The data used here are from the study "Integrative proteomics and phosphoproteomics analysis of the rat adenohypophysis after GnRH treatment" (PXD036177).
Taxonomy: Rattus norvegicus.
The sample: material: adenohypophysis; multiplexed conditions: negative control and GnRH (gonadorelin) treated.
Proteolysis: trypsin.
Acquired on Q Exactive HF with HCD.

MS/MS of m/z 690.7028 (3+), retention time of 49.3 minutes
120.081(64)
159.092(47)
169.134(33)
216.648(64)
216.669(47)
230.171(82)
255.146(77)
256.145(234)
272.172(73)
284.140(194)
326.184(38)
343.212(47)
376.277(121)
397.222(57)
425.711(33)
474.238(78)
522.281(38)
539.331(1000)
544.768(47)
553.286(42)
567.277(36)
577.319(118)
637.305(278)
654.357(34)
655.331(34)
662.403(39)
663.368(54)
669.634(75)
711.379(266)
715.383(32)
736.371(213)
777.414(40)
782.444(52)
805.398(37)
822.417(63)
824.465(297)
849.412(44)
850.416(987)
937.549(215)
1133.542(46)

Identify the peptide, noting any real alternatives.
(tmt)-YEDVNPWLLGDPVAPR
Estimated confidence: 0.99

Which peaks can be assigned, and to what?
imm W = 159.092, tag ion = 230.171, y2-NH3 = 255.146, int(PW-CO) = 256.145, y2 = 272.172, int(PW) = 284.140, y3-NH3 = 326.184, y3 = 343.212, int(PWL) = 397.222, b2 = 522.281, y5 = 539.331, b3 = 637.305, y6 = 654.357, y7 = 711.379, b4 = 736.371, a5 = 822.417, y8 = 824.465, b5 = 850.416, y9 = 937.549, b7 = 1133.542

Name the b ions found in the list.
b2, b3, b4, b5 and b7.

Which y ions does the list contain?
y2, y3, y5, y6, y7, y8 and y9.

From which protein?
Multiple inositol polyphosphate phosphatase 1 (Minpp1, O35217), residues 53 to 68 (not unique: other genes encoding it, 1).